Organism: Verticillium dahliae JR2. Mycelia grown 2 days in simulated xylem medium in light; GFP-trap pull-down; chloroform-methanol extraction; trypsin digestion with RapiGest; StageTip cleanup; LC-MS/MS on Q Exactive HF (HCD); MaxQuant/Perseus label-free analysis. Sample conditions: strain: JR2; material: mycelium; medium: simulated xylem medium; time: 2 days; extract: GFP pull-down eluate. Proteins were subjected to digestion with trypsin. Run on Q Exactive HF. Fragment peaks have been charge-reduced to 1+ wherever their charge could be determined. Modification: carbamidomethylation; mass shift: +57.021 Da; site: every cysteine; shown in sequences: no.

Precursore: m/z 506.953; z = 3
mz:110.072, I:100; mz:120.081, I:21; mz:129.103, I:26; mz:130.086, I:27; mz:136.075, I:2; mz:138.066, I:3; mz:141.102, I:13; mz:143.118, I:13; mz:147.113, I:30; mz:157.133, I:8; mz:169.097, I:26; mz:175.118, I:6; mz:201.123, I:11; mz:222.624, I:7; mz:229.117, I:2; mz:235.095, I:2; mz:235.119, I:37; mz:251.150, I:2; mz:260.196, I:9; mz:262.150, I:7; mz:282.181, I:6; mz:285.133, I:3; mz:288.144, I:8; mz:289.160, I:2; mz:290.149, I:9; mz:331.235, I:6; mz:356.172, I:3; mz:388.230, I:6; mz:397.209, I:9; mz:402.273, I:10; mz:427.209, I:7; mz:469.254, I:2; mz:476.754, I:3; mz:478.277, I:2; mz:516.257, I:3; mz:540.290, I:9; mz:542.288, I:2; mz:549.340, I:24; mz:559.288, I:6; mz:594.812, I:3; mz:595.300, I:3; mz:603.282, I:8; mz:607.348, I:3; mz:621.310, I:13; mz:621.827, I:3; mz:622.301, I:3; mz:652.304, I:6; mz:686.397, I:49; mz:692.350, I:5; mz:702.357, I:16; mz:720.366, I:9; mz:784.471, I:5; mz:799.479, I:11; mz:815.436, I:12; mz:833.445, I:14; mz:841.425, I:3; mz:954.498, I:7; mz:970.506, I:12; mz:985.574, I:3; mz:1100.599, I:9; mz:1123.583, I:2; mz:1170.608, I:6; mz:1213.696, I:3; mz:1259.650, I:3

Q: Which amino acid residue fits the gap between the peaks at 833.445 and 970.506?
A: The gap comes to 137.061. The residue that fits is histidine (H), residue mass 137.059.

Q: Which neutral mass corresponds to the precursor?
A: M = (m/z − 1.00728) × 3 = 1517.837 Da.

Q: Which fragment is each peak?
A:
y(1): 147.113
y(2): 260.196
y(3): 331.235
y(4): 402.273
y(5): 549.340
y(6): 686.397
y(7): 799.479
y(9): 985.574
y(10): 1100.599
y(11): 1213.696
y(11)++: 607.348
b(2): 235.119
b(6): 621.310
b(7): 720.366
b(8): 833.445
b(9): 970.506
b(10)++: 559.288
b(11)++: 594.812
b(12): 1259.650
y(1)-H2O: 129.103
y(1)-NH3: 130.086
y(10)-NH3++: 542.288
b(3)-H2O: 288.144
b(5)-H2O: 516.257
b(6)-H2O: 603.282
b(7)-H2O: 702.357
b(8)-H2O: 815.436
b(9)-H2O++: 476.754
b(11)-H2O: 1170.608
internal PA-CO: 141.102
internal PA: 169.097
internal ID-CO: 201.123
internal ID: 229.117
internal IH: 251.150
internal PAI: 282.181
internal HF: 285.133
internal FAA: 290.149
internal HFA: 356.172
internal PAID: 397.209
internal HFAA: 427.209
internal IHFA: 469.254
H immonium: 110.072
F immonium: 120.081

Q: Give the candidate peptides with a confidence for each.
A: HPAIDSVIHFAALK
P(correct): 0.99
Alternatives: none in contention